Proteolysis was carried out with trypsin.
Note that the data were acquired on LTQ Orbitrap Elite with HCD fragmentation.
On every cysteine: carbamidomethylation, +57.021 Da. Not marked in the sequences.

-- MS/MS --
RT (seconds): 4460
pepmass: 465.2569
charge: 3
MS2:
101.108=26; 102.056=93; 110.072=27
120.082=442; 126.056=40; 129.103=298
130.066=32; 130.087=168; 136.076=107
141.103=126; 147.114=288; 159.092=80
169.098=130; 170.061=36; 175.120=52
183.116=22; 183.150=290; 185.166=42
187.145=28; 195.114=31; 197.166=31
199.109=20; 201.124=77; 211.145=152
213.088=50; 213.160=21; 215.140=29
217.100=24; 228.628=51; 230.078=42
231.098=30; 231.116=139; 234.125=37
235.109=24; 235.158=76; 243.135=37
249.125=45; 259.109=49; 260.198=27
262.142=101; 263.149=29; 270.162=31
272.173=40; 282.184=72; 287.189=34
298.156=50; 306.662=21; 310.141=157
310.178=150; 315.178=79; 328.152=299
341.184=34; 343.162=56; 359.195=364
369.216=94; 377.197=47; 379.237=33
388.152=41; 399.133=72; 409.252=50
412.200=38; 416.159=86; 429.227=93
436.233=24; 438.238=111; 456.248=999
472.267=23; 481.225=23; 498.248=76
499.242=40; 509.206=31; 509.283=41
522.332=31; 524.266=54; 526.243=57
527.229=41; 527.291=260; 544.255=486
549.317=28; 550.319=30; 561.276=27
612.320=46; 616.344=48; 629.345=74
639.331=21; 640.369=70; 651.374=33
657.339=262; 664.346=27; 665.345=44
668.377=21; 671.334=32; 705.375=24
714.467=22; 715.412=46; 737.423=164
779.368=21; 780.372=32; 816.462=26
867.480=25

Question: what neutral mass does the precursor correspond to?
Mass (neutral) 1392.749 Da, computed as (m/z − 1.00728) × 3.

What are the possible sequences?
KWNDIPLAPPDK (high, 99%)

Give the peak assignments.
- y4, 456.248
- b4, 544.255
- y3, 359.195
- y1-H2O, 129.103
- internal IP-CO, 183.150
- y1, 147.114
- b5, 657.339
- y5, 527.291
- y1-NH3, 130.087
- y7, 737.423
- internal PPD, 310.141
- internal IP, 211.145
- internal AP, 169.098
- internal AP-CO, 141.103
- y4-H2O, 438.238
- y2, 262.142
- y7^2, 369.216
- b3, 429.227
- internal WND, 416.159
- imm(W), 159.092
- a5, 629.345
- internal PLA, 282.184
- y6, 640.369
- b4-H2O, 526.243
- internal NDI, 343.162
- y4^2, 228.628
- internal PD, 213.088
- b2-NH3, 298.156
- internal ND, 230.078
- b4-NH3, 527.229
- b9-H2O^2, 509.283
- b3-NH3, 412.200
- y3-H2O, 341.184
- a2, 287.189
- internal PLAP, 379.237
- internal PP, 195.114
- a1, 101.108
- b7, 867.480
- b5-H2O, 639.331

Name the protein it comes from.
Aspartate transaminase (AAT1, A0A1D8PHC9), residues 29 to 40.